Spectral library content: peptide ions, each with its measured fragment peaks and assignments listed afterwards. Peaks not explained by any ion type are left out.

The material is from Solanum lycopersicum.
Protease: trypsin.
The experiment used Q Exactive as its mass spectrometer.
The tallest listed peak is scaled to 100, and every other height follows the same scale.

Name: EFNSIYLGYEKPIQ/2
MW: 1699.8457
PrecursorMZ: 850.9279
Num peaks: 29
120.081 30 immonium F
130.050 22 y1-NH3+
136.076 46 immonium Y
147.077 50 y1+
183.149 17 int(PI-CO)
202.083 22 int(NS)
211.144 23 int(PI)
221.092 22 int(GY)
240.134 51 int(EK-H2O)
249.123 54 a2+
258.145 21 int(EK)
259.109 31 b2-H2O+
277.119 31 b2+
277.155 19 int(IY)
293.113 18 int(YE)
334.175 27 int(YLG)
350.135 27 int(GYE)
357.213 81 y3+
373.151 44 b3-H2O+
460.181 82 b4-H2O+
463.216 29 int(LGYE)
478.194 21 b4+
485.308 56 y4+
573.269 24 b5-H2O+
614.352 24 y5+
777.415 23 y6+
834.434 100 y7+
947.523 51 y8+
1110.583 99 y9+
Posterior probability: 99%

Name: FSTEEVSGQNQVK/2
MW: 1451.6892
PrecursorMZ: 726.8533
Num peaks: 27
120.081 50 immonium F
129.102 5 y1-H2O+
130.086 6 y1-NH3+
147.113 17 y1+
203.102 9 int(TE-CO)
207.113 15 a2+
213.087 7 int(TE-H2O)
217.097 9 b2-H2O+
231.097 22 int(TE)
235.107 7 b2+
259.093 5 int(EE)
318.144 17 b3-H2O+
342.127 5 int(TEE-H2O)
358.160 5 int(EEV)
360.141 18 int(TEE)
374.244 5 y3+
447.180 8 b4-H2O+
488.284 8 y4+
576.223 5 b5-H2O+
600.795 5 y11-H2O++
673.361 32 y6+
743.360 6 y7-NH3+
760.394 100 y7+
859.458 49 y8+
988.503 39 y9+
1117.551 21 y10+
1218.590 8 y11+
Posterior probability: 99%

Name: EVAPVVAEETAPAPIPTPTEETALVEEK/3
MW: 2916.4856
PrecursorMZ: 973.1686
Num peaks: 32
169.097 27 int(AP)
169.133 12 int(PV-CO)
171.113 34 int(VA)
183.150 39 int(PI-CO)
197.128 10 int(PV)
199.108 34 int(PT)
201.124 7 a2+
211.145 11 int(PI)
229.117 12 b2+
266.149 10 int(PAP)
276.156 7 y2+
296.197 12 int(PVV)
367.234 13 int(VAPV)
379.234 16 int(PAPI)
405.198 12 y3+
457.196 11 int(PTEE)
478.270 13 b5-H2O+
496.275 24 b5+
617.352 13 y5+
623.313 97 y11++
666.381 7 b7+
713.358 13 y13-H2O++
722.365 21 y13++
789.434 13 y7+
918.476 14 y8+
1047.519 14 y9+
1078.536 21 b11-H2O+
1096.555 13 b11+
1245.620 72 y11+
1346.677 11 y12+
1443.721 100 y13+
1653.856 12 y15+
Posterior probability: 99%

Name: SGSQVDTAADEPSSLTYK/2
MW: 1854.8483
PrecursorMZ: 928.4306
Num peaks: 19
145.060 12 b2+
147.112 9 y1+
214.083 9 b3-H2O+
216.097 25 int(SQ)
232.092 8 b3+
342.141 35 b4-H2O+
360.151 39 b4+
411.225 11 y3+
431.225 8 a5+
441.207 8 b5-H2O+
459.221 32 b5+
795.424 100 y7+
924.470 26 y8+
1039.489 45 y9+
1110.536 76 y10+
1181.570 62 y11+
1282.616 56 y12+
1397.648 96 y13+
1496.696 15 y14+
Posterior probability: 99%

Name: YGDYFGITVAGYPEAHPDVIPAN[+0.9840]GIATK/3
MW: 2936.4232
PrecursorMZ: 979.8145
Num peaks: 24
120.081 16 immonium F
129.103 16 y1-H2O+
136.076 100 immonium Y
147.112 18 y1+
221.092 11 b2+
248.162 29 y2+
311.139 16 int(YF)
319.199 30 y3+
336.119 99 b3+
368.159 10 int(YFG)
435.199 11 int(PEAH)
483.187 28 int(GDYF)
489.305 40 y5+
604.332 37 y6+
772.425 96 y8+
815.930 51 y16++
816.436 73 y16++ 13C
925.982 15 y18++
961.494 30 y19++
1061.544 19 y21++
1196.645 78 y12+
1333.710 11 y13+
1630.845 14 y16+
1631.849 17 y16+ 13C
Posterior probability: 98%